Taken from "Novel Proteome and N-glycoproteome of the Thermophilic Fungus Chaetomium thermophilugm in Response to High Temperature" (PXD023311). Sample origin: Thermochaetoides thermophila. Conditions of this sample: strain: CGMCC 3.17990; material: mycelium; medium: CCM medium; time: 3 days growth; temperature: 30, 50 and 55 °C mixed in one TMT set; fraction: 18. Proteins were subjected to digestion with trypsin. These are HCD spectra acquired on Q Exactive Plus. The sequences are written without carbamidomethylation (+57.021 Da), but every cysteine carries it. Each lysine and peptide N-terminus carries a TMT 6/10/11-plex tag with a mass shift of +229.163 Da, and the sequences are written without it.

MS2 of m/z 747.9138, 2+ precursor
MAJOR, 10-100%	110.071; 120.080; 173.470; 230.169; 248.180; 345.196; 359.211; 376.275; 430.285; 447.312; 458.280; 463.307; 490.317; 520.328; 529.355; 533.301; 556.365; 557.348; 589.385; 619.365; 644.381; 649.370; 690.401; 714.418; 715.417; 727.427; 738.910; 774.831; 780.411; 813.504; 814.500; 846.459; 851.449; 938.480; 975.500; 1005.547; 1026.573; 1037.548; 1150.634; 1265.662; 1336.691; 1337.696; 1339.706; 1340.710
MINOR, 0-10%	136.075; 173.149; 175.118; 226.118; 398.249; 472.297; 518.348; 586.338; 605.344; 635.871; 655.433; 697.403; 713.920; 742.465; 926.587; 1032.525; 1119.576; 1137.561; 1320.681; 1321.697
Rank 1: DLVSAMEGSK 0.99
Molecular formula: C58[13C]8H113N13[15N]2O21S
Share of listed intensity explained: 53%
Backbone bonds with an ion: 9 of 9
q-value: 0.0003
Protein: Putative ras guanyl-nucleotide exchange factor (CTHT_0002130, G0RZ91)
Location: 969-978
Organism: Chaetomium thermophilum
Measured neutral mass: 1493.813 Da
Peak assignments:
230.169  intact tag
938.480  y7
557.348  b3
345.196  b1
458.280  b2
376.275  y1
520.328  y3
1037.548  y8
975.500  b7
715.417  b5
851.449  y6
780.411  y5
644.381  b4
738.910  prec-H2O++
1150.634  y9
649.370  y4
846.459  b6
430.285  a2
529.355  a3
463.307  y2
1032.525  b8
697.403  b5-H2O
Likely co-fragmented peptide: ELFAVTDNK (2+, m/z 747.93): b2 472.297, y2 490.317, y3 605.344, b3 619.365, b4 690.401, b7 1005.547